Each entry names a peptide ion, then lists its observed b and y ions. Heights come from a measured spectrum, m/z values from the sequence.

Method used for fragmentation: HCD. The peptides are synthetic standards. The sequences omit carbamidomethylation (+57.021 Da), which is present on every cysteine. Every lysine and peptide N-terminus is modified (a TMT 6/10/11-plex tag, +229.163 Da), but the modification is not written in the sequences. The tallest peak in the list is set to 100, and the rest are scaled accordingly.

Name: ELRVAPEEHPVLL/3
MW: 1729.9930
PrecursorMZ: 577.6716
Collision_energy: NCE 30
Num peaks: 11
132.102 1 y1
245.186 11 y2
314.703 2 b3(2+)
359.213 3 b1
441.307 8 y4
512.803 6 b7(2+)
577.324 38 b8(2+)
645.854 100 b9(2+)
694.380 3 b10(2+)
743.914 7 b11(2+)
1153.641 4 b8

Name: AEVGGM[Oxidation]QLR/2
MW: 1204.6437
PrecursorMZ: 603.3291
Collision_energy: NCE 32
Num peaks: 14
175.119 56 y1
288.203 8 y2
301.207 31 b1
416.262 11 y3
430.250 66 b2
529.318 100 b3
586.340 16 b4
643.361 39 b5
677.340 20 y6
776.408 27 y7
790.397 31 b6
905.451 23 y8
918.455 38 b7
1031.539 30 b8

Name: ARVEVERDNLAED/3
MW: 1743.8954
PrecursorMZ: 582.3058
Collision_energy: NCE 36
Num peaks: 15
134.045 79 y1
229.158 46 b2(2+)
263.087 25 y2
301.207 12 b1
334.124 21 y3
343.213 87 b4(2+)
457.269 38 b6(2+)
535.319 21 b7(2+)
592.833 100 b8(2+)
649.854 33 b9(2+)
706.396 54 b10(2+)
741.915 71 b11(2+)
806.436 38 b12(2+)
1060.491 25 y9
1288.602 17 y11

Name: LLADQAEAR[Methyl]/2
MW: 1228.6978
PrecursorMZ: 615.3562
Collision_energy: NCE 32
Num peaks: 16
189.135 36 y1
260.172 100 y2
343.254 48 b1
389.214 3 y3
456.338 26 b2
460.251 3 y4
527.375 14 b3
588.310 58 y5
642.402 60 b4
703.337 10 y6
770.461 16 b5
774.374 19 y7
841.498 15 b6
887.458 33 y8
970.541 51 b7
1041.578 15 b8

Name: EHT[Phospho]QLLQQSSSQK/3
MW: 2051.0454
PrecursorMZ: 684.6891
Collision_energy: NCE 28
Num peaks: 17
376.276 47 y1
403.176 42 b4(2+)
447.248 6 y6(2+)
459.718 100 b5(2+)
496.272 13 b2
504.334 23 y2
516.260 22 b6(2+)
580.289 75 b7(2+)
591.366 43 y3
644.318 39 b8(2+)
678.398 67 y4
687.834 14 b9(2+)
765.430 75 y5
893.489 37 y6
918.428 18 b5
1021.548 22 y7
1031.512 23 b6